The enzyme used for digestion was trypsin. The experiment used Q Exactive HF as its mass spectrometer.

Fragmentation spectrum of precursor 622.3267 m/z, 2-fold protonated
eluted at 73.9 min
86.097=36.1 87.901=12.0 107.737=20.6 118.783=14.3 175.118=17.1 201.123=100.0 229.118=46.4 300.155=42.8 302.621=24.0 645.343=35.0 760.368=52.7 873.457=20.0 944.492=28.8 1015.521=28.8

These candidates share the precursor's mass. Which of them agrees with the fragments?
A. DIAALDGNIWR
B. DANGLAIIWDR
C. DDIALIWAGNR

DIAALDGNIWR, labeled A. Matched b and y ions per candidate: 8 for A, 1 for B and 1 for C.

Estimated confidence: almost certain, 99%
Assignments: {"86.10": "immonium L/I", "175.12": "y1", "201.12": "a2", "229.12": "b2", "300.16": "b3", "645.34": "y5", "760.37": "y6", "873.46": "y7", "944.49": "y8", "1015.52": "y9"}